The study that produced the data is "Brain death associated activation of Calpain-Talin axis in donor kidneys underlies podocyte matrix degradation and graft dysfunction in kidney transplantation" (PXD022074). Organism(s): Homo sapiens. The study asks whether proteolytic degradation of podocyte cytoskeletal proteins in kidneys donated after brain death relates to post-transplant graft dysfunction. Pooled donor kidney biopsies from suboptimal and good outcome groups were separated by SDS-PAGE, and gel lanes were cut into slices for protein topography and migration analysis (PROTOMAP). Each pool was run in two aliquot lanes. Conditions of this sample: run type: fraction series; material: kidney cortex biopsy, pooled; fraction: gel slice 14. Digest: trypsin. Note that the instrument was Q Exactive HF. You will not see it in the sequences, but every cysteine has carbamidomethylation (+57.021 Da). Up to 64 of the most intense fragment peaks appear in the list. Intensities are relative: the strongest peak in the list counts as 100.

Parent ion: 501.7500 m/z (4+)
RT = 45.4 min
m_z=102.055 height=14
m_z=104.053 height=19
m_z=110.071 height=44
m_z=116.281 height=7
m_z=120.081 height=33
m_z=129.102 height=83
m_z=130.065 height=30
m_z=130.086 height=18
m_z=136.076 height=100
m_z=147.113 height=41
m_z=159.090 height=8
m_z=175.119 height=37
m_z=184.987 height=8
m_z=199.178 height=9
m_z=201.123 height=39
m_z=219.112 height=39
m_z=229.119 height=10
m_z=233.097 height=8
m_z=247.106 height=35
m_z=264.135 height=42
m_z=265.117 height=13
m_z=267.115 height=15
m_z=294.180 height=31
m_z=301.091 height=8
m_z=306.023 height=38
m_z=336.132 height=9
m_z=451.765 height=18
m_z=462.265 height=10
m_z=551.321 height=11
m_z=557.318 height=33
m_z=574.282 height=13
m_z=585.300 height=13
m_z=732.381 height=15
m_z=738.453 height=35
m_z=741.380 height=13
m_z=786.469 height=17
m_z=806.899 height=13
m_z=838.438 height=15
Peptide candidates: {"VEYMEEEKKTWGTVFK": 0.90}
Mods: none
Elemental formula: C92H138N20O28S
Theoretical neutral mass: 2002.9710 Da
Precursor mass error: -0.1 ppm
Organism: Homo sapiens
Neutral mass: 2002.971 Da
Order not shown by the fragments: V1-E2, E5-K9, T10-W11, G12-V14
What each peak is: 136.076 imm. Y | 129.102 y1-H2O+ | 147.113 y1+ | 201.123 a2+ | 120.081 imm. F | 294.180 y2+ | 104.053 imm. M | 130.086 y1-NH3+ | 838.438 y7+ | 732.381 y12-H2O++ | 102.055 imm. E | 741.380 y12++ | 806.899 y13++ | 551.321 y5+ | 229.119 b2+ | 159.090 imm. W